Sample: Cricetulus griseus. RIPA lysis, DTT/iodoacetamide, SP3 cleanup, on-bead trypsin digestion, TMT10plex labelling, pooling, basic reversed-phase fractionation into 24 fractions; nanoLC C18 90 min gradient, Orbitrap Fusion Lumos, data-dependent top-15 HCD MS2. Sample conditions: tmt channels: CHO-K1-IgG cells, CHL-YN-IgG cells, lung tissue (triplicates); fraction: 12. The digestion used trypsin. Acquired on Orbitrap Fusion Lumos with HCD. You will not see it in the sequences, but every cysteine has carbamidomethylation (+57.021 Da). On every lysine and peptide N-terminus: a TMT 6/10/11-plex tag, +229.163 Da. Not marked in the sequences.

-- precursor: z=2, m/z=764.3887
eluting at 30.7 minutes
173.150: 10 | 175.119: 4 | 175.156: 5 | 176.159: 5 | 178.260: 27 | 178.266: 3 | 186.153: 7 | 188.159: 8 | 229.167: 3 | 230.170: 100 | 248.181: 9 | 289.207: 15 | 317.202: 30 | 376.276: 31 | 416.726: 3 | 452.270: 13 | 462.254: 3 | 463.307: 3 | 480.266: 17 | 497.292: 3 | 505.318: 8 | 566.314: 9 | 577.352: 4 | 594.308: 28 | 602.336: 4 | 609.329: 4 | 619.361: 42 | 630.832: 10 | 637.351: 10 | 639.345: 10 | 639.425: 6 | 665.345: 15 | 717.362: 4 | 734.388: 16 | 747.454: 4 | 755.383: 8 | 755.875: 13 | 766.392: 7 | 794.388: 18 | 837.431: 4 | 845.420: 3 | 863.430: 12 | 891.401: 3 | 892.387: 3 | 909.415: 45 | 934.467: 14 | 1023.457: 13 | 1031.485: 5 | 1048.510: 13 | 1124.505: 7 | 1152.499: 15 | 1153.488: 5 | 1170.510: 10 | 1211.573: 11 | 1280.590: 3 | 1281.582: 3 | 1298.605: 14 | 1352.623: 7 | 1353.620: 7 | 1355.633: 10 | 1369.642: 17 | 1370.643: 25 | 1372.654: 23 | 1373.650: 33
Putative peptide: SYNAEDNEK, probability 0.99
PTMs: only the fixed ones
Formula: C59[13C]8H104N14[15N]2O24
Explained intensity: 65%
Bonds covered: 8 of 8
Interpreted peaks:
173.150: 10 = unassigned | 175.119: 4 = unassigned | 175.156: 5 = unassigned | 176.159: 5 = unassigned | 178.260: 27 = unassigned | 178.266: 3 = unassigned | 186.153: 7 = unassigned | 188.159: 8 = unassigned | 229.167: 3 = unassigned | 230.170: 100 = tag ion | 248.181: 9 = unassigned | 289.207: 15 = a1 | 317.202: 30 = b1 | 376.276: 31 = y1 | 416.726: 3 = unassigned | 452.270: 13 = a2 | 462.254: 3 = b2-H2O | 463.307: 3 = unassigned | 480.266: 17 = b2 | 497.292: 3 = unassigned | 505.318: 8 = y2 | 566.314: 9 = a3 | 577.352: 4 = unassigned | 594.308: 28 = b3 | 602.336: 4 = y3-NH3 | 609.329: 4 = unassigned | 619.361: 42 = y3 | 630.832: 10 = unassigned | 637.351: 10 = a4 | 639.345: 10 = unassigned | 639.425: 6 = unassigned | 665.345: 15 = b4 | 717.362: 4 = y4-NH3 | 734.388: 16 = y4 | 747.454: 4 = unassigned | 755.383: 8 = prec-H2O²⁺ | 755.875: 13 = prec-NH3²⁺ | 766.392: 7 = a5 | 794.388: 18 = b5 | 837.431: 4 = unassigned | 845.420: 3 = y5-H2O | 863.430: 12 = y5 | 891.401: 3 = b6-H2O | 892.387: 3 = b6-NH3 | 909.415: 45 = b6 | 934.467: 14 = y6 | 1023.457: 13 = b7 | 1031.485: 5 = y7-NH3 | 1048.510: 13 = y7 | 1124.505: 7 = a8 | 1152.499: 15 = b8 | 1153.488: 5 = unassigned | 1170.510: 10 = unassigned | 1211.573: 11 = y8 | 1280.590: 3 = unassigned | 1281.582: 3 = unassigned | 1298.605: 14 = unassigned | 1352.623: 7 = unassigned | 1353.620: 7 = unassigned | 1355.633: 10 = unassigned | 1369.642: 17 = unassigned | 1370.643: 25 = unassigned | 1372.654: 23 = unassigned | 1373.650: 33 = unassigned